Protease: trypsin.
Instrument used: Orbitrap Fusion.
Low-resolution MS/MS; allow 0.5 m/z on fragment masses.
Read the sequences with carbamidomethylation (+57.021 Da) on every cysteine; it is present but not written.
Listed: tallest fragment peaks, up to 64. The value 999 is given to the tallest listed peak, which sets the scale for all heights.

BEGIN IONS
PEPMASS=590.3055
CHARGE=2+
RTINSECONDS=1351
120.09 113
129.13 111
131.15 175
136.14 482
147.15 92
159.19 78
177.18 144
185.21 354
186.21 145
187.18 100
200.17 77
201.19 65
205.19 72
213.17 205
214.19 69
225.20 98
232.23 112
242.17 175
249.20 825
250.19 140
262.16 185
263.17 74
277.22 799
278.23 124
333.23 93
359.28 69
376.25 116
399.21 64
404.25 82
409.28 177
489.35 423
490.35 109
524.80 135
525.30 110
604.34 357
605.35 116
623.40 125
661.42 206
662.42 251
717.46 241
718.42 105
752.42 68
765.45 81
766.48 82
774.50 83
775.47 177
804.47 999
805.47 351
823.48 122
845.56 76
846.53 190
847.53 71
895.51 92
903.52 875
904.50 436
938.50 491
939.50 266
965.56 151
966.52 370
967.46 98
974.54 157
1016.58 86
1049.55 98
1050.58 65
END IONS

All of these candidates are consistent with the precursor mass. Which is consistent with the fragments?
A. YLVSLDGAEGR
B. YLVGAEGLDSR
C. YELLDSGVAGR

YLVSLDGAEGR, listed as A. Matching the b and y ions to the spectrum gives 10 for A, 7 for B and 4 for C.

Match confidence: confident, 99%
Fragment ions:
232.23	y2
249.20	a2
277.22	b2
376.25	b3
489.35	y5
490.35	y5 13C
604.34	y6
605.35	y6 13C
717.46	y7
718.42	y7 13C
804.47	y8
805.47	y8 13C
903.52	y9
904.50	y9 13C
1016.58	y10